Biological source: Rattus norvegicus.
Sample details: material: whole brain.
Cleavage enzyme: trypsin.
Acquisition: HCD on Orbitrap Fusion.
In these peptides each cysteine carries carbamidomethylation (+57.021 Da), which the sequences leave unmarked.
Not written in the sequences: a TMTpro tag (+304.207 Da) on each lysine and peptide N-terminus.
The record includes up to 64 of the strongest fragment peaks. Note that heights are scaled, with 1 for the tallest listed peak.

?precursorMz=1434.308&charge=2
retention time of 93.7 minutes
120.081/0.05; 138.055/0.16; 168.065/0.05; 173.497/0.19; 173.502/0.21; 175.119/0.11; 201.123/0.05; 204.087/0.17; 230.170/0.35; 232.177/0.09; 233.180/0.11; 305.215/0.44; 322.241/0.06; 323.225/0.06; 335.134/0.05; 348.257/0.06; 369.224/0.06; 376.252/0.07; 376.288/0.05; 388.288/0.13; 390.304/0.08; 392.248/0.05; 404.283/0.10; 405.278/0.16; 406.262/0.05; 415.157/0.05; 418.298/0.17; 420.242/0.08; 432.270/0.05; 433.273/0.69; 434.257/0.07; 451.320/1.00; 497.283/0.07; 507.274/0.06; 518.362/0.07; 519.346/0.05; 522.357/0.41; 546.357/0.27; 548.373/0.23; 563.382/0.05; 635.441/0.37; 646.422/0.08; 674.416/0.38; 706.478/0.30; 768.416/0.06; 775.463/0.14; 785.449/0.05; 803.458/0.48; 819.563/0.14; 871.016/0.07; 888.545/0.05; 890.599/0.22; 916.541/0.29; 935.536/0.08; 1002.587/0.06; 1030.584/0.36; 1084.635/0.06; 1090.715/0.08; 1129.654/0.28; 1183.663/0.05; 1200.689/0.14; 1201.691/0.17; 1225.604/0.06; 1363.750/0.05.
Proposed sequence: QLQELNVAYNGAGDTVALALAK
Estimated confidence: almost certain, 99%
Calculated mass: 2866.6050 Da | Explained intensity: 66% | Bond coverage: 16 of 21 | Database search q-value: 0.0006 | Taxon: Rattus norvegicus | Order not fixed by the main ion series: N10-D14, T15-V16
Fragment assignments:
internal TV: 201.123
whole tag: 305.215
internal YNG: 335.134
a1: 405.278
b1: 433.273
y1: 451.320
a2: 518.362
y2: 522.357
b2: 546.357
y3: 635.441
a3: 646.422
b3: 674.416
y4: 706.478
a4: 775.463
b4-H2O: 785.449
b4: 803.458
y5: 819.563
a5: 888.545
y6: 890.599
b5: 916.541
a6: 1002.587
b6: 1030.584
y8: 1090.715
b7: 1129.654
b8-NH3: 1183.663
b8: 1200.689
b8 13C: 1201.691
b9: 1363.750